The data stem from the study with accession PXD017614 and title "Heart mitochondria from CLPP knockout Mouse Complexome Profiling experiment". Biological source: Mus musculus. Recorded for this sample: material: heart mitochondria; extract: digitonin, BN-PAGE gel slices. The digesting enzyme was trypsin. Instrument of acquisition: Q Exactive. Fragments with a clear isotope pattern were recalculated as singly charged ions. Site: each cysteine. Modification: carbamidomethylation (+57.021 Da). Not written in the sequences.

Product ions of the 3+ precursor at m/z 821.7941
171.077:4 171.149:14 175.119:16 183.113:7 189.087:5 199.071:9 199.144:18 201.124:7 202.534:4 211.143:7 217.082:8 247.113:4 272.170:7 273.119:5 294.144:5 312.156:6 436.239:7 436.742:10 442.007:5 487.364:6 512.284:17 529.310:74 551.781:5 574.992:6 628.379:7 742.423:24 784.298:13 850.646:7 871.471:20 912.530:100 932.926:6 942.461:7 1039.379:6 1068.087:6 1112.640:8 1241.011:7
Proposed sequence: ESLSGQAAARPLVATVGLNVPASVR
Conf.: 0.90
Modifications: none
Calculated monoisotopic mass: 2462.3605 Da
Precursor mass error: -0.0 ppm
Share of listed intensity explained: 64%
Protein: Cytochrome b-c1 complex subunit Rieske, mitochondrial (Uqcrfs1, Q9CR68)
Residues: 53-77
Explained peaks: 175.119 y1 | 529.310 y5 | 628.379 y6 | 742.423 y7 | 912.530 y9 | 1112.640 y11 | 217.082 b2 | 512.284 y5-NH3 | 199.071 b2-H2O | 312.156 b3-H2O | 189.087 a2 | 183.113 SL-H2O internal | 201.124 SL internal | 211.143 PL internal | 273.119 SGQ internal